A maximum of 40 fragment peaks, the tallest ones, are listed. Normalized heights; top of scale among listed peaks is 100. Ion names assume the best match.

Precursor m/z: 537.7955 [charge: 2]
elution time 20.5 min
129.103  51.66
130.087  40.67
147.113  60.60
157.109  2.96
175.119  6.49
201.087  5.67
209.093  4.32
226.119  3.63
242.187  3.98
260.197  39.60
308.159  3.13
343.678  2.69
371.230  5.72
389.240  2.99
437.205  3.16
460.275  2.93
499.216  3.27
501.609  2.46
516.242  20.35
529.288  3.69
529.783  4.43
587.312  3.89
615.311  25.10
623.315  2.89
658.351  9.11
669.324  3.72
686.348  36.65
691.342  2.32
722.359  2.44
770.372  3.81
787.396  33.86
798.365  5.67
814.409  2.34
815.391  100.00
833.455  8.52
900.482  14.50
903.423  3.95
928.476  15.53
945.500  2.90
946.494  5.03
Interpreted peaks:
- 147.113: y1 +K
- 260.197: y2 +L
- 389.240: y3 +Q(deam)
- 460.275: y4 +A
- 516.242: b4
- 615.311: b5 +V
- 308.159: b5^2+
- 686.348: b6 +A
- 343.678: b6^2+
- 815.391: b7 +Q(deam)
- 928.476: b8 +L
- 129.103: y1-H2O
- 130.087: y1-NH3
- 242.187: y2-H2O
- 371.230: y3-H2O
- 499.216: b4-NH3
- 669.324: b6-NH3
- 798.365: b7-NH3
- 587.312: a5
- 658.351: a6
- 787.396: a7
- 900.482: a8
- 201.087: internal AQ(deam)
Candidates, best first:
1. RETEVAQ(deam)LK, probability 99%
Molecular formula: C45H79N13O17
Protein's organism: Danio rerio
Precursor neutral mass: 1073.576 Da

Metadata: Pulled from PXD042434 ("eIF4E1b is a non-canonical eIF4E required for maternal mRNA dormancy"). The sample analysed here came from Danio rerio. Enzyme: trypsin. The method of fragmentation was HCD.